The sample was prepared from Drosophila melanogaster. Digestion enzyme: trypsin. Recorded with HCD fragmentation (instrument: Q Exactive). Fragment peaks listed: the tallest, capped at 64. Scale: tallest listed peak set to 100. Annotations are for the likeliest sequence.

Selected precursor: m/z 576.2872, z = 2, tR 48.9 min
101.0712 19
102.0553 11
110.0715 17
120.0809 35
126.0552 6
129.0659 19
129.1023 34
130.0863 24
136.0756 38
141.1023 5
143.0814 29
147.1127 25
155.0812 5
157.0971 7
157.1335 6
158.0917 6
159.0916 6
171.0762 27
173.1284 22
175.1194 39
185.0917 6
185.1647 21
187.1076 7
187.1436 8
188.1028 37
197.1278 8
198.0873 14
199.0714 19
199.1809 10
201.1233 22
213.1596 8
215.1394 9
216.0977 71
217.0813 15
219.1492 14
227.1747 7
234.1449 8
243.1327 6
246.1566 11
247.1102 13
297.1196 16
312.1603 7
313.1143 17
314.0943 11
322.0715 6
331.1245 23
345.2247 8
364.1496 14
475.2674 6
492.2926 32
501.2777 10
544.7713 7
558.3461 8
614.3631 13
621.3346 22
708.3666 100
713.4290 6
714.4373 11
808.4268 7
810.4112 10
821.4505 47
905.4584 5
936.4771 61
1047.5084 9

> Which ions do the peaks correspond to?
175.1194: y1
246.1566: y2
345.2247: y3
492.2926: y4
621.3346: y5
708.3666: y6
821.4505: y7
936.4771: y8
216.0977: b2
331.1245: b3
158.0917: y1-NH3
475.2674: y4-NH3
198.0873: b2-H2O
199.0714: b2-NH3
313.1143: b3-H2O
314.0943: b3-NH3
188.1028: a2
173.1284: internal IS-CO
201.1233: internal IS
217.0813: internal TD
364.1496: internal SEF
102.0553: imm. E
120.0809: imm. F

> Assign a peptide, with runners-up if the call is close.
#1 NTDISEFVAR [99%]

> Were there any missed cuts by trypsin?
No missed sites.